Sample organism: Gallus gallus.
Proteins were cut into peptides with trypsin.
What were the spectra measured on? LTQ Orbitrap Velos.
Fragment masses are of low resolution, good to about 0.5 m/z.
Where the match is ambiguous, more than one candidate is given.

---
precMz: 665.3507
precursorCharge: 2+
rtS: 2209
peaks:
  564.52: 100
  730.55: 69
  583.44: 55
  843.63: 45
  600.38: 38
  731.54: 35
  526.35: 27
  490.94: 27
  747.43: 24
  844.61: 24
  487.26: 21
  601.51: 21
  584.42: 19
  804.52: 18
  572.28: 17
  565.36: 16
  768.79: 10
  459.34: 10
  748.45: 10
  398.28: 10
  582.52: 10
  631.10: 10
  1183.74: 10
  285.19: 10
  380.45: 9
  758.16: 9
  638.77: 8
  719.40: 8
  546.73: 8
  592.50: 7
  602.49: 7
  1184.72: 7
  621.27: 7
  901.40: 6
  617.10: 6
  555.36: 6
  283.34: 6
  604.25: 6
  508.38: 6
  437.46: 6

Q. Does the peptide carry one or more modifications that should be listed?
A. Nope.

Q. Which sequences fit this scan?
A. SDFHLFGPPGKK 99%

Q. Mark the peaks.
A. y_5 526.35, y_6 583.44, y_7 730.55, y_8 843.63, y_10++ 564.52, b_4 487.26, b_5 600.38, b_6 747.43, b_7 804.52, b_8 901.40, b_11 1183.74, b_11++ 592.50, y_5-H2O 508.38, a_4 459.34, a_5 572.28, a_6 719.40, y_9++ or b_9-H2O++ 490.94, y_6 isotope 584.42, y_7 isotope 731.54, b_6 isotope 748.45, y_8 isotope 844.61, b_11 isotope 1184.72

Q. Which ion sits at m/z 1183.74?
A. The signal at m/z 1183.74 is annotated b_11: the first 11 residues (SDFHLFGPPGK), charge 1+.

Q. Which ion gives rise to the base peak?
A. Ion: y_10++. m/z: 564.52. Corresponds to the last 10 residues (FHLFGPPGKK), charge 2+.